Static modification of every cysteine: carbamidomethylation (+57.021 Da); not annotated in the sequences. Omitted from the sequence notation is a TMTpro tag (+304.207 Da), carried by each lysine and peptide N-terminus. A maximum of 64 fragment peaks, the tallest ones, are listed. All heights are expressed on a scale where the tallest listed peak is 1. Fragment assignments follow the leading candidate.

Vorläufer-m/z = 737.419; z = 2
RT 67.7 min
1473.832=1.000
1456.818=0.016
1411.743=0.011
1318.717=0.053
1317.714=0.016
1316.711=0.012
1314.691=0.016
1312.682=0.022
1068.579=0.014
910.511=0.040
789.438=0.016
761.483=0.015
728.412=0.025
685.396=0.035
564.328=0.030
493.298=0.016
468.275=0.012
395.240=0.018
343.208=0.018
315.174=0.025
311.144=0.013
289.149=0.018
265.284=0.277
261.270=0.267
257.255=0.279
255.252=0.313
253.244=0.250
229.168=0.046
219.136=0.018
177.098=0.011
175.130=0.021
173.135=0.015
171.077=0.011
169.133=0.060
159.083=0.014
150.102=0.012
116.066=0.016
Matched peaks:
mz,ion
685.396,y7
343.208,y7++
910.511,y9 +PQ
1068.579,y11 +SA
493.298,b2 +TS
564.328,b3 +A
789.438,b5 +PQ
728.412,precursor-H2O++
1473.832,precursor
Sequence: TSAPQPVGSLGR (very likely, 90%)
Modified residues: only the fixed ones | Elemental formula: C57[13C]7H109N17[15N]2O20 | Explained intensity: 39% | Bond coverage: 4 of 11 | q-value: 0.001 | Observed mass: 1472.823 Da

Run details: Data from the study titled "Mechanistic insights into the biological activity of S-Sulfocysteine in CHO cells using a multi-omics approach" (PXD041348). Organism of origin: Cricetulus griseus. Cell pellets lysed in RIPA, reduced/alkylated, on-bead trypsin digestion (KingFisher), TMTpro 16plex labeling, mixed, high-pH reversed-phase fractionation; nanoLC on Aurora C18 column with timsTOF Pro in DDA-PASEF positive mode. The protease used was trypsin. Acquisition was done on timsTOF Pro.